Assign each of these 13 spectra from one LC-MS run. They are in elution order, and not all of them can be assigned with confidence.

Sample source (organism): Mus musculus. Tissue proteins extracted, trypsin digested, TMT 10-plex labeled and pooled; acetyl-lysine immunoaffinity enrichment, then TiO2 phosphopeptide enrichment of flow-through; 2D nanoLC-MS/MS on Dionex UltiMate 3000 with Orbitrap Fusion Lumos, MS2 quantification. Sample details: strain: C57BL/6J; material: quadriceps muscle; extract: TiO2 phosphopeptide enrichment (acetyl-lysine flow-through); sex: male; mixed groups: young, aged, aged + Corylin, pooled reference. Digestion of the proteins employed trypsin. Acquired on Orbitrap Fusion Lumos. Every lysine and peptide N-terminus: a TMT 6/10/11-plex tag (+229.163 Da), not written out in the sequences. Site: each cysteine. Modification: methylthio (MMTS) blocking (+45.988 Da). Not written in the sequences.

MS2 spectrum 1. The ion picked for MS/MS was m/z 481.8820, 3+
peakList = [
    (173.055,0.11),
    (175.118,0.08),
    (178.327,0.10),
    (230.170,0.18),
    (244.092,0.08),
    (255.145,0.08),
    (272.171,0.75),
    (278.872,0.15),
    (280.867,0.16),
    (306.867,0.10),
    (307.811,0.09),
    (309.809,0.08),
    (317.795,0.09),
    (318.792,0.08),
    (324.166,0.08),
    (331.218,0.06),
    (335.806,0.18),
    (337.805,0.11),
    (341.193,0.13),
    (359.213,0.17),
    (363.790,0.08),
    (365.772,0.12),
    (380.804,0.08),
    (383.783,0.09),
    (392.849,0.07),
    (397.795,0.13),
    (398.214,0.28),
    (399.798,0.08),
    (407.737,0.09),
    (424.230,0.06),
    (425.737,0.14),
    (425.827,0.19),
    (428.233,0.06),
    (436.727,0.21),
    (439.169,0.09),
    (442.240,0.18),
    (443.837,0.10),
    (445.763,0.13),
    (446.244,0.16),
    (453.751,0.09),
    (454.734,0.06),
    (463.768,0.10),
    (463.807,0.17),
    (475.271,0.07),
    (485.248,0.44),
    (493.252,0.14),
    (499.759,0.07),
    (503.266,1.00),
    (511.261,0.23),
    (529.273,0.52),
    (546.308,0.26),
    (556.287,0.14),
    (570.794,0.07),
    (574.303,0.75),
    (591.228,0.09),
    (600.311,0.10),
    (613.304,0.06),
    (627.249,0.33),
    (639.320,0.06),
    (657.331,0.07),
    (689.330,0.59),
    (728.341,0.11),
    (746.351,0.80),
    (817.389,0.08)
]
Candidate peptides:
  ESGADGASTS[Phospho]PR	very high
Peak assignments: y1+ (175.118); y2+ (272.171); y3+ (439.169); y5+ (627.249); b1+ (359.213); b2+ (446.244); b3+ (503.266); b4+ (574.303); b5+ (689.330); b6+ (746.351); b7+ (817.389); y2-NH3+ (255.145); y3-H3PO4+ (341.193); y4-H3PO4+ (442.240); y5-H3PO4+ (529.273); y6-H3PO4+ (600.311); y7-H3PO4+ (657.331); b2-H2O+ (428.233); b4-H2O+ (556.287); b6-H2O+ (728.341); a1+ (331.218); a3+ (475.271); a4+ (546.308); DG internal (173.055); GAD internal (244.092); intact tag (230.170)

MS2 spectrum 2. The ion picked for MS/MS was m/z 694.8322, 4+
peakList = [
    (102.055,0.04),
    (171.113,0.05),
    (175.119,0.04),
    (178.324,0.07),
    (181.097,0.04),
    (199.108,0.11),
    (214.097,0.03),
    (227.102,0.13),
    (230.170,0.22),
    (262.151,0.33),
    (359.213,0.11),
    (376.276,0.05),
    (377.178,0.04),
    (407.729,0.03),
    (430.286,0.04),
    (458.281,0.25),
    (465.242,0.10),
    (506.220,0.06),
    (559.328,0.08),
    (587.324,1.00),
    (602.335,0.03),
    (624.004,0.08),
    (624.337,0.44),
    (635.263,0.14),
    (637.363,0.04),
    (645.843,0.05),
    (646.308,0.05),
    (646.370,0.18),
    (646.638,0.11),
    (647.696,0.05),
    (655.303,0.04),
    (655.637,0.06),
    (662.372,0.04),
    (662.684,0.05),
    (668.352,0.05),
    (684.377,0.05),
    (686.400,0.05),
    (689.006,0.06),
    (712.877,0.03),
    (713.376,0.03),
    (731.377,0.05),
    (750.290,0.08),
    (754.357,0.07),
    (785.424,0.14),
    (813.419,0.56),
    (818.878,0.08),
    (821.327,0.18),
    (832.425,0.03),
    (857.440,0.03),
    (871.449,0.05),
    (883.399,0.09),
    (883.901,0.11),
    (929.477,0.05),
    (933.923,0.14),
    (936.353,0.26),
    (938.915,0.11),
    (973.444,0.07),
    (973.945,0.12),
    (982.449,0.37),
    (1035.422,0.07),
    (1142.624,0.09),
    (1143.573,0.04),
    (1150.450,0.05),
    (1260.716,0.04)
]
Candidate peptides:
  EVEPEPTEEKDVDADEEDSR	very high
Peak assignments: y1+ (175.119); y2+ (262.151); y3+ (377.178); y4+ (506.220); y5+ (635.263); y6+ (750.290); y7+ (821.327); y8+ (936.353); y9+ (1035.422); y10+ (1150.450); y11++ (754.357); y12++ (818.878); y13++ (883.399); y14++ (933.923); y15++ (982.449); y15+++ (655.303); b1+ (359.213); b2+ (458.281); b3+ (587.324); b4+ (684.377); b5+ (813.419); b11++ (871.449); y15-H2O++ (973.444); y15-NH3++ (973.945); a2+ (430.286); a3+ (559.328); a5+ (785.424); PT-CO internal (171.113); PT-H2O internal (181.097); PT internal (199.108); EP internal (227.102); EKD internal (602.335); EEKD internal (731.377); PTEEKD internal (929.477); E immonium (102.055); intact tag (230.170); y15+++ isotope (655.637); y13++ isotope (883.901)

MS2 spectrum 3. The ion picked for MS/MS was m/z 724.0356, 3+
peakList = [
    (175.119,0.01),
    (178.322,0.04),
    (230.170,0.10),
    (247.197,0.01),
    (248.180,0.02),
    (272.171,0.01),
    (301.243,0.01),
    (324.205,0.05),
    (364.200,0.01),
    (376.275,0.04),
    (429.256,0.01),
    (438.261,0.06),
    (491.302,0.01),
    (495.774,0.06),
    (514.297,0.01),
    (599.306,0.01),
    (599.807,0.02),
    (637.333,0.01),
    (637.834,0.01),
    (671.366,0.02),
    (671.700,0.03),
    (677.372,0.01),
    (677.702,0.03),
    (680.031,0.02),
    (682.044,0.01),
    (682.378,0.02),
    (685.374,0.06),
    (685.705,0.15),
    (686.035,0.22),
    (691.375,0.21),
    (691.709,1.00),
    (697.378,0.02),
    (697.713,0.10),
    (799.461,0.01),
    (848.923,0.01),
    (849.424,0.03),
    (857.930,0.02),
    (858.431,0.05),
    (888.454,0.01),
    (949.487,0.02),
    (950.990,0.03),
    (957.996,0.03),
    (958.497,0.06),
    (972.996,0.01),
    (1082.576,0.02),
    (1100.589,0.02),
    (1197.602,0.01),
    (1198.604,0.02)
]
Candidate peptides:
  VGRQES[Phospho]VDDLDRDK	high
Peak assignments: y1+ (376.275); y2+ (491.302); y3++ (324.205); y5++ (438.261); y6++ (495.774); b5+ (799.461); y5-H2O++ (429.256); y9-H3PO4++ (637.333); b8-H3PO4+ (1082.576); b9-H3PO4+ (1197.602); b9-H3PO4++ (599.306); b13-H3PO4++ (848.923); a1+ (301.243); precursor-H3PO4+++ (691.375); intact tag (230.170); y9-H3PO4++ isotope (637.834); b9-H3PO4+ isotope (1198.604)

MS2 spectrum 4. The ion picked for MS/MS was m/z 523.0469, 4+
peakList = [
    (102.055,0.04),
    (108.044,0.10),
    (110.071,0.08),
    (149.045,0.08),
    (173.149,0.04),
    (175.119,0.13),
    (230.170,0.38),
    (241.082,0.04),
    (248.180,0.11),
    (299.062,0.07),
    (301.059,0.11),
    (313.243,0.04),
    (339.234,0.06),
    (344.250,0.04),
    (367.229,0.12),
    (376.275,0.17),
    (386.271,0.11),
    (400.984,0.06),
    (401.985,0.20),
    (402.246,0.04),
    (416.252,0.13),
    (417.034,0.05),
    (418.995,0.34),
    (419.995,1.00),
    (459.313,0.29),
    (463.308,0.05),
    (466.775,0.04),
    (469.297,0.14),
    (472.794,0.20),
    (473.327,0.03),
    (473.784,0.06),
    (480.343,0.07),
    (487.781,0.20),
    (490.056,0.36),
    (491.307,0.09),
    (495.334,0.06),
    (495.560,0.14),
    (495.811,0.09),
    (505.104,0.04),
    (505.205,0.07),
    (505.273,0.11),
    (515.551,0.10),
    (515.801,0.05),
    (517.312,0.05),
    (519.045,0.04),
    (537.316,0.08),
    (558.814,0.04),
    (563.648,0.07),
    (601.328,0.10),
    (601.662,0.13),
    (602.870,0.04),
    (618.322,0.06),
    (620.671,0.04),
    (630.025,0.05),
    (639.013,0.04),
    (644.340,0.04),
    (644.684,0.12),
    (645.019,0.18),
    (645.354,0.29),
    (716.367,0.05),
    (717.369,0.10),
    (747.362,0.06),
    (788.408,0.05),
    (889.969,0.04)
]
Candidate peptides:
  EKEEVIRESENIR	high
Peak assignments: y1+ (175.119); y3+ (402.246); y5+ (618.322); y6+ (747.362); b4++ (487.781); b5++ (537.316); b11+++ (601.328); E immonium (102.055); intact tag (230.170); b11+++ isotope (601.662)

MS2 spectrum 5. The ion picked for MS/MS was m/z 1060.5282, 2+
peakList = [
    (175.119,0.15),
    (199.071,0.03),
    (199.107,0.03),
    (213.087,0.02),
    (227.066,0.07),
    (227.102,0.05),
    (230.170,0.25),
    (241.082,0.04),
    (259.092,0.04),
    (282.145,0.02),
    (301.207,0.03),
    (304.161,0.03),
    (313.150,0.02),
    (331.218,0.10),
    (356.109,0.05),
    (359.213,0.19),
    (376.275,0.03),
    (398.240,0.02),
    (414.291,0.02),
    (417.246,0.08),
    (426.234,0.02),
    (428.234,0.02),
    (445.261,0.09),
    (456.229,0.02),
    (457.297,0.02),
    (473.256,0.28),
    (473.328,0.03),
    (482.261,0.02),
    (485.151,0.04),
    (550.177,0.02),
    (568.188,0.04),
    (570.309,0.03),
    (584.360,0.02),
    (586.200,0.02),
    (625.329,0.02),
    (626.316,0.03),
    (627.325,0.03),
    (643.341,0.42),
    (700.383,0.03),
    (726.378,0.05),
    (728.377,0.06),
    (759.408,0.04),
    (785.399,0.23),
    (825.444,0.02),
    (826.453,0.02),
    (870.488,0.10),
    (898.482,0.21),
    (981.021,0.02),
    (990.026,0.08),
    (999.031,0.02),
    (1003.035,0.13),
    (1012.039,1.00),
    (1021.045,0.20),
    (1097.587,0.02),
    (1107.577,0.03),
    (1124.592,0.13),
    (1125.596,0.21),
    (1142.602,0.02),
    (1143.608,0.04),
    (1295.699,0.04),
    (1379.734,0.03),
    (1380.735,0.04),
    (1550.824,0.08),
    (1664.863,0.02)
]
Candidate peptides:
  ENPGTGIPTTVT[Phospho]PEIER	very high
Peak assignments: y1+ (175.119); y2+ (304.161); y3+ (417.246); y5+ (643.341); b1+ (359.213); b2+ (473.256); b3+ (570.309); b4+ (627.325); b5+ (728.377); b6+ (785.399); b7+ (898.482); y5-H2O+ (625.329); y5-NH3+ (626.316); y6-H3PO4+ (726.378); y7-H3PO4+ (825.444); y10-H3PO4+ (1124.592); b2-NH3+ (456.229); b12-H3PO4+ (1379.734); a1+ (331.218); a2+ (445.261); a5+ (700.383); a7+ (870.488); PT internal (199.107); PE internal (227.102); PGTG internal (313.150); PGTGI internal (426.234); intact tag (230.170); b12-H3PO4+ isotope (1380.735)

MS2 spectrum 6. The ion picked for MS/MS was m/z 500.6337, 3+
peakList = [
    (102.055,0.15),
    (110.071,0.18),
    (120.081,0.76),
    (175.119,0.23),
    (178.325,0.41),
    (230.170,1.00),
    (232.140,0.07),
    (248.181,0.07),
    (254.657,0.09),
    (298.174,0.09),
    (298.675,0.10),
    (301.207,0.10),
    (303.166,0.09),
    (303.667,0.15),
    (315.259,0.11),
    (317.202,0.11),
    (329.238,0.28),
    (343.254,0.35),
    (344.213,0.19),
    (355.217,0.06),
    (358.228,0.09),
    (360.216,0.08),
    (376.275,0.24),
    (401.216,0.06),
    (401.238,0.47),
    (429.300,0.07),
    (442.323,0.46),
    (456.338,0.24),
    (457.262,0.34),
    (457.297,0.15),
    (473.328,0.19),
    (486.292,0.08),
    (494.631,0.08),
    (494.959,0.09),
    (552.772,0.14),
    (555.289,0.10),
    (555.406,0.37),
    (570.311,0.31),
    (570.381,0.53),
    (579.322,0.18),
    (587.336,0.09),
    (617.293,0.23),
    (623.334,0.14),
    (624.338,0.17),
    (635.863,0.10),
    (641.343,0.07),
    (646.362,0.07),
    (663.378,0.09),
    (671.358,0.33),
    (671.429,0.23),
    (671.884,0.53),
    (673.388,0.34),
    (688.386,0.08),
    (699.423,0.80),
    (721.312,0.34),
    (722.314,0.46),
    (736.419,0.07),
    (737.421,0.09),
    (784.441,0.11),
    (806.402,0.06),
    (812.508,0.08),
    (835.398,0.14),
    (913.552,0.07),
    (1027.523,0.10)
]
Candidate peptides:
  LINELTAQRGR	very high
Peak assignments: y1+ (175.119); y2+ (232.140); y5+ (587.336); y6+ (688.386); y7++ (401.238); y10++ (579.322); b1+ (343.254); b2+ (456.338); b3+ (570.381); b4+ (699.423); b5+ (812.508); b6+ (913.552); y5-NH3+ (570.311); y6-NH3+ (671.358); y7-NH3+ (784.441); y9-NH3+ (1027.523); a1+ (315.259); a4+ (671.429); precursor-H2O+++ (494.631); precursor-NH3+++ (494.959); E immonium (102.055); intact tag (230.170)

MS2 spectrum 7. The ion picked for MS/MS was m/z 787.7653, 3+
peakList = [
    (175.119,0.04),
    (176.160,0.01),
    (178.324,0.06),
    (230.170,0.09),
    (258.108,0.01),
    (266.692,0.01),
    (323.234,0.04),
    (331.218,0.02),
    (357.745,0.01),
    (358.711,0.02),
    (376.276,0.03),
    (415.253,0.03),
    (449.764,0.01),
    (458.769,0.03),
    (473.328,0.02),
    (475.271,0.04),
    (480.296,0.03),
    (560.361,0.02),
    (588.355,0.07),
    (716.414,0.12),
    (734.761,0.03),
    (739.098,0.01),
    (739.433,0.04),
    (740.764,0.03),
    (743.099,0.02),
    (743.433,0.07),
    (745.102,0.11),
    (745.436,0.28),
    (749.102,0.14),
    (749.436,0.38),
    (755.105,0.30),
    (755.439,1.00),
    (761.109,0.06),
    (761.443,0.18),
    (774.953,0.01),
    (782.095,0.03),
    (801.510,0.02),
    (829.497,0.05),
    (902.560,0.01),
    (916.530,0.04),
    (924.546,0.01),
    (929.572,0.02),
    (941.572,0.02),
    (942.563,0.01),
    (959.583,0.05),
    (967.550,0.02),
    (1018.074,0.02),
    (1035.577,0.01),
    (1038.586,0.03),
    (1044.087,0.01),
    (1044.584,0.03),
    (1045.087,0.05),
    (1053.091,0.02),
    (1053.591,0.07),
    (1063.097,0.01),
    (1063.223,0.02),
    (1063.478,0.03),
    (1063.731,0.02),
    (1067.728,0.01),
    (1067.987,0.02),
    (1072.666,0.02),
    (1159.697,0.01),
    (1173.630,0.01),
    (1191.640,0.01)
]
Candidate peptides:
  TGSLQLSSTSIGTSS[Phospho]LKR	moderate
  TGSLQLSSTSIGTS[Phospho]SLKR	very low
Too few site-determining ions to place the modification firmly.
Peak assignments (first sequence): y1+ (175.119); y2++ (266.692); y3++ (323.234); b1+ (331.218); b3+ (475.271); b4+ (588.355); b5+ (716.414); b6+ (829.497); b7+ (916.530); b10+ (1191.640); y4-H3PO4++ (357.745); y5-H3PO4+ (801.510); y6-H3PO4+ (902.560); y7-H3PO4+ (959.583); y7-H3PO4++ (480.296); y8-H3PO4+ (1072.666); y9-H3PO4+ (1159.697); b10-H2O+ (1173.630); a4+ (560.361); precursor-H3PO4+++ (755.105); precursor-NH3+++ (782.095); intact tag (230.170)

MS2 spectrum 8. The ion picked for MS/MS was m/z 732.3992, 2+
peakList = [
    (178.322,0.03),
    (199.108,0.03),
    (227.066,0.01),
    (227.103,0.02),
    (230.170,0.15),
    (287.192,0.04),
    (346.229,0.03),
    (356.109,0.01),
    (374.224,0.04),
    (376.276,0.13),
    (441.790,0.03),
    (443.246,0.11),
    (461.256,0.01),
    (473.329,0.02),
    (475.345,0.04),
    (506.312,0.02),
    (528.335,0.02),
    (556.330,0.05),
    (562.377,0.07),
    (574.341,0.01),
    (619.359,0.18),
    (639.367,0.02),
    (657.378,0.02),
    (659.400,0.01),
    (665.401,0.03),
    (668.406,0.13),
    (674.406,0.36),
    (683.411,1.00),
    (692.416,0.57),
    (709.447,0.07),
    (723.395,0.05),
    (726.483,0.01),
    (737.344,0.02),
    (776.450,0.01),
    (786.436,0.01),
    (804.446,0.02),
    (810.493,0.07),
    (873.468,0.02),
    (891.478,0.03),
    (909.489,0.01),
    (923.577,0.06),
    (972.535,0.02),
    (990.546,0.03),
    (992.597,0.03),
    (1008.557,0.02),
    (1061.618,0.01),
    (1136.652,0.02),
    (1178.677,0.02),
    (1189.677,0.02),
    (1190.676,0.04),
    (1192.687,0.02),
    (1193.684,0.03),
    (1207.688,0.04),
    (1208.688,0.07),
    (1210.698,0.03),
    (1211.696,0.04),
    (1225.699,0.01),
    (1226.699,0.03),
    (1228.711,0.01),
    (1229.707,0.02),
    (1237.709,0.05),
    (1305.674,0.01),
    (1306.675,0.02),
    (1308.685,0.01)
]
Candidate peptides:
  GSS[Phospho]ITFSVK	very high
Peak assignments: y1+ (376.276); y2+ (475.345); y3+ (562.377); y4+ (709.447); y5+ (810.493); y6+ (923.577); b1+ (287.192); b2+ (374.224); y4-NH3+ (692.416); y7-H3PO4+ (992.597); b3-H3PO4+ (443.246); b4-H3PO4+ (556.330); b5-H3PO4+ (657.378); b5-H2O+ (737.344); b6-H3PO4+ (804.446); b7-H3PO4+ (891.478); b8-H3PO4+ (990.546); a2+ (346.229); precursor-H3PO4++ (683.411); precursor-H2O++ (723.395); intact tag (230.170)

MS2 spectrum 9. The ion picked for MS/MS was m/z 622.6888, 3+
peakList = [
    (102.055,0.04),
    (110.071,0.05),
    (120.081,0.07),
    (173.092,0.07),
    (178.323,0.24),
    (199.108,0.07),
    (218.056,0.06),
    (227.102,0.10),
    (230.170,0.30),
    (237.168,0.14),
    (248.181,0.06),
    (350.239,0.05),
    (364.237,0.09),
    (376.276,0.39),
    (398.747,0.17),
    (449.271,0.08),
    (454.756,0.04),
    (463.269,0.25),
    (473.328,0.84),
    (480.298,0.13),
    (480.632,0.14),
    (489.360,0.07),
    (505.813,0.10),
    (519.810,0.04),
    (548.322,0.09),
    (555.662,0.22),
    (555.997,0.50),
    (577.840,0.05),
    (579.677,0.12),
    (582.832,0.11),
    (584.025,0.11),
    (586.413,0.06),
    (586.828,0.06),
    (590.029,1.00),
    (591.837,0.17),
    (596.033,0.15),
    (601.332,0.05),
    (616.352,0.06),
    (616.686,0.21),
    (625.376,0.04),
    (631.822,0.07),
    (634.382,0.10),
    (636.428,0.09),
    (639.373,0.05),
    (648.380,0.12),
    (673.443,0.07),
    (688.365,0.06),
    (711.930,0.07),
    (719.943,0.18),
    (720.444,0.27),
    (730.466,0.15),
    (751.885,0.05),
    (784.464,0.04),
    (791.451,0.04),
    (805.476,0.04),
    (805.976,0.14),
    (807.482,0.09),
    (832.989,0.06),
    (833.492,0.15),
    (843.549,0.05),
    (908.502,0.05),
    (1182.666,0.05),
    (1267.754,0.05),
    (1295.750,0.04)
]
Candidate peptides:
  LRVES[Phospho]ELGSLPK	very high
Peak assignments: y1+ (376.276); y2+ (473.328); y2++ (237.168); y3+ (586.413); y4+ (673.443); y5+ (730.466); y6+ (843.549); b4++ (364.237); b5-H3PO4++ (398.747); b6-H3PO4++ (463.269); b7-H3PO4++ (519.810); b8-H3PO4++ (548.322); b9-H3PO4+ (1182.666); b9-H3PO4++ (591.837); b9-H2O++ (631.822); b10-H3PO4+ (1295.750); b10-H3PO4++ (648.380); b10-H2O++ (688.365); precursor-H3PO4+++ (590.029); precursor-H2O+++ (616.686); E immonium (102.055); intact tag (230.170)

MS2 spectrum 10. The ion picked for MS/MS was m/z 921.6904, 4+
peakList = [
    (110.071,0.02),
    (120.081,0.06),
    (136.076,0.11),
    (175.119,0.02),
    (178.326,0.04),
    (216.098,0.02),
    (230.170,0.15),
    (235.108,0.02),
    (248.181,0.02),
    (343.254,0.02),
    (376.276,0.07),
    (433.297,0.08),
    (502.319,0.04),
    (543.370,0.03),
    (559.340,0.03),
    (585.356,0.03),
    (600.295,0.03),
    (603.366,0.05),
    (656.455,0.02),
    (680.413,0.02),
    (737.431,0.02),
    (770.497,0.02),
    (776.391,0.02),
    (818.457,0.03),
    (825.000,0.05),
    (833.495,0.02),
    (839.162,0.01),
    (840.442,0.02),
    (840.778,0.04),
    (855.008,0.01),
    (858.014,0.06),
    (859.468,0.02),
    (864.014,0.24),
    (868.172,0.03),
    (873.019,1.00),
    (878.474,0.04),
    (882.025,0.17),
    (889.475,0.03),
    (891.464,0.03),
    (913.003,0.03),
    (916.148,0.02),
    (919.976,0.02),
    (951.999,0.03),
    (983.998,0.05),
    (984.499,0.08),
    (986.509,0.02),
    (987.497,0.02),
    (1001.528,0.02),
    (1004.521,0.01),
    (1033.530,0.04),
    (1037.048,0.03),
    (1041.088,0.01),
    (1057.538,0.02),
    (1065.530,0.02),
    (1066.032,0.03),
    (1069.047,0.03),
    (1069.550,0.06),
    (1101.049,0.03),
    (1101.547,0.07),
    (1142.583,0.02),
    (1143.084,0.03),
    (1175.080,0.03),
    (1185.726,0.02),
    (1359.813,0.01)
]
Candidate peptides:
  LTVLNM[Oxidation]M[Oxidation]KDDEGEYAFYAGENTTS[Phospho]GK	very high
Peak assignments: y1+ (376.276); y2+ (433.297); y3+ (600.295); b1+ (343.254); b3+ (543.370); b4+ (656.455); b5+ (770.497); b13++ (983.998); b14++ (1065.530); b15++ (1101.049); y3-H3PO4+ (502.319); y4-H3PO4+ (603.366); y6-H3PO4+ (818.457); y8-H3PO4+ (1004.521); F immonium (120.081); Y immonium (136.076); intact tag (230.170); b13++ isotope (984.499); b14++ isotope (1066.032); b15++ isotope (1101.547)

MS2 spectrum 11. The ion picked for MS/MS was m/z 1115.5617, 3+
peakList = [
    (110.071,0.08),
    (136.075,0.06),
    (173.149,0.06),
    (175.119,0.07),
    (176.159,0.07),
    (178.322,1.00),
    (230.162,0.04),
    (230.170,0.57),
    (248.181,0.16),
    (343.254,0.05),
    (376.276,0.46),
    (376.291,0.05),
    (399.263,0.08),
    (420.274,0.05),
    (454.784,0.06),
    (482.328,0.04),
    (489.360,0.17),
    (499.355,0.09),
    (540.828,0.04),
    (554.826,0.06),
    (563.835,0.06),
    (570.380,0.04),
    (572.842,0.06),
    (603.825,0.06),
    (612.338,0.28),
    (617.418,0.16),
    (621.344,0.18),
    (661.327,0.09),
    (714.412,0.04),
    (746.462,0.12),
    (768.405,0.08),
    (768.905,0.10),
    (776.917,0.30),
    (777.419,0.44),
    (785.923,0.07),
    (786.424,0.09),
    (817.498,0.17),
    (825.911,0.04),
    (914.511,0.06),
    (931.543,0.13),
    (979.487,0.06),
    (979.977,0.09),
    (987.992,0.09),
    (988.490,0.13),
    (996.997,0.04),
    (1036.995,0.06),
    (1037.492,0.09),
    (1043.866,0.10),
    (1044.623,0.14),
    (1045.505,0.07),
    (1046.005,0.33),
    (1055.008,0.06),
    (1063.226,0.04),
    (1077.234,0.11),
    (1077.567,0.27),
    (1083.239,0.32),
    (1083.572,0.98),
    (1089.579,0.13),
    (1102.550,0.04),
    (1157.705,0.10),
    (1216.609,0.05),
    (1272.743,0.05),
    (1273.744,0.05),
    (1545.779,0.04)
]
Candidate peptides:
  LRPSRS[Phospho]AEDLTDGSYDDILNAEQLK	high
  LRPS[Phospho]RSAEDLTDGSYDDILNAEQLK	very low
Too few site-determining ions to place the modification firmly.
Peak assignments (first sequence): y1+ (376.276); y2+ (489.360); y3+ (617.418); y4+ (746.462); y5+ (817.498); y6+ (931.543); y7+ (1044.623); y8+ (1157.705); y9+ (1272.743); b1+ (343.254); b2+ (499.355); b5++ (420.274); b7+ (1077.567); b9++ (661.327); b12++ (825.911); y6-NH3+ (914.511); b2-NH3+ (482.328); b6-H3PO4++ (454.784); b8-H3PO4++ (554.826); b9-H3PO4++ (612.338); b12-H3PO4++ (776.917); b16-H3PO4++ (987.992); b17-H3PO4++ (1045.505); Y immonium (136.075); intact tag (230.170); b12-H3PO4++ isotope (777.419); b16-H3PO4++ isotope (988.490); y9+ isotope (1273.744)

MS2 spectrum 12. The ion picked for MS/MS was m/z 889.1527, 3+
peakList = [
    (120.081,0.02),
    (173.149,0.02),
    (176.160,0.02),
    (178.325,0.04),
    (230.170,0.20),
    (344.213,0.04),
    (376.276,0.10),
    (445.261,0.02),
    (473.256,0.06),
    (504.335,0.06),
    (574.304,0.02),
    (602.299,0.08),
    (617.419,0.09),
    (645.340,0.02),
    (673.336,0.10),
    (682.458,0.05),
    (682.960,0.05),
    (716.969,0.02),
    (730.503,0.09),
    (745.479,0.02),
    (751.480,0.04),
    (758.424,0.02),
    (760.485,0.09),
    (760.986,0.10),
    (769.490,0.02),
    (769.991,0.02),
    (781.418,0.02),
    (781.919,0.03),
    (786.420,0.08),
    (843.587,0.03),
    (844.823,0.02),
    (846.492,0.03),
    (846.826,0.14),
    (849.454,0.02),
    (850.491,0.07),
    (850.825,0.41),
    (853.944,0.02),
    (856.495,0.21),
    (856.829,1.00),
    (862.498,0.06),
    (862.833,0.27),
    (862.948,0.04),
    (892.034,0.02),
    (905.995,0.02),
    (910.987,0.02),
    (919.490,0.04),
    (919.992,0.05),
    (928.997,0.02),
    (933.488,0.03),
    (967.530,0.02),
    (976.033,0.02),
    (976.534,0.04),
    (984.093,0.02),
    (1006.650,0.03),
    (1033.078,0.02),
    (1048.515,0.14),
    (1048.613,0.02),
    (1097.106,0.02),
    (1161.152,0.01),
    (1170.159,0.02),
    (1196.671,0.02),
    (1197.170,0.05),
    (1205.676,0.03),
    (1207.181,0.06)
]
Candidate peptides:
  NEEAIFDSS[Phospho]KYIILQK	high
  NEEAIFDS[Phospho]SKYIILQK	very low
Too few site-determining ions to place the modification firmly.
Peak assignments (first sequence): y1+ (376.276); y2+ (504.335); y3+ (617.419); y4+ (730.503); y5+ (843.587); y6+ (1006.650); y7++ (682.458); y14++ (1097.106); b1+ (344.213); b2+ (473.256); b3+ (602.299); b4+ (673.336); b5+ (786.420); b6+ (933.488); b7+ (1048.515); y8-H3PO4++ (716.969); y9-H3PO4++ (760.485); b10-H3PO4++ (781.418); b11-H3PO4++ (862.948); b12-H3PO4++ (919.490); b13-H3PO4++ (976.033); a2+ (445.261); a3+ (574.304); a4+ (645.340); a5+ (758.424); precursor-H3PO4+++ (856.495); F immonium (120.081); intact tag (230.170); y7++ isotope (682.960); y9-H3PO4++ isotope (760.986); b10-H3PO4++ isotope (781.919); b12-H3PO4++ isotope (919.992); b13-H3PO4++ isotope (976.534)

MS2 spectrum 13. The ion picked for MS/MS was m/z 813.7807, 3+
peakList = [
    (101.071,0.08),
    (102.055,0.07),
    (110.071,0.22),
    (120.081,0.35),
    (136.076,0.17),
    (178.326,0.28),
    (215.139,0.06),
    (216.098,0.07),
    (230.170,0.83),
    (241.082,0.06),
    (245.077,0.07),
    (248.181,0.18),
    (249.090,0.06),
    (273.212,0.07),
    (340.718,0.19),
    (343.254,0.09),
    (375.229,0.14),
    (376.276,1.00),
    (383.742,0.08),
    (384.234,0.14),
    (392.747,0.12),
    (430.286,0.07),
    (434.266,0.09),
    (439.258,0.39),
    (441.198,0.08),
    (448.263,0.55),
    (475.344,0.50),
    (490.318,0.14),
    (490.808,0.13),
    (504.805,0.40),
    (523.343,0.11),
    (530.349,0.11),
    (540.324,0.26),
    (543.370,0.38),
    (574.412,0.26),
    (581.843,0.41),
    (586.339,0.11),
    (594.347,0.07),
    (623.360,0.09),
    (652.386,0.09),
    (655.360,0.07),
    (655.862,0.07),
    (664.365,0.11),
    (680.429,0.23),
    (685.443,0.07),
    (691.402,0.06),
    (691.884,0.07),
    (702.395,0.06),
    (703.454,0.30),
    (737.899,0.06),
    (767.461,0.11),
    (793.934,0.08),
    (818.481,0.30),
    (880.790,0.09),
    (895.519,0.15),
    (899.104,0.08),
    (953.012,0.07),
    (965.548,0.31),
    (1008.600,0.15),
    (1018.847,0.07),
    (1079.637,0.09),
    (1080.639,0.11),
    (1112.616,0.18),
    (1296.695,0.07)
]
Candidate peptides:
  SLLHSQLATM[Oxidation]FFDEVVK	very high
Peak assignments: y1+ (376.276); y2+ (475.344); y3+ (574.412); y4+ (703.454); y5+ (818.481); y6+ (965.548); y7+ (1112.616); b2+ (430.286); b3+ (543.370); b4+ (680.429); b4++ (340.718); b5+ (767.461); b5++ (384.234); b6+ (895.519); b6++ (448.263); b7+ (1008.600); b7++ (504.805); b8+ (1079.637); b8++ (540.324); b10++ (664.365); b11++ (737.899); y4-H2O+ (685.443); y9-CH4SO+ (1296.695); b5-H2O++ (375.229); b6-H2O++ (439.258); b9-H2O++ (581.843); b10-H2O++ (655.360); SQ internal (216.098); DE internal (245.077); TM[Oxidation] internal (249.090); Q immonium (101.071); E immonium (102.055); H immonium (110.071); F immonium (120.081); intact tag (230.170); b10-H2O++ isotope (655.862); b8+ isotope (1080.639)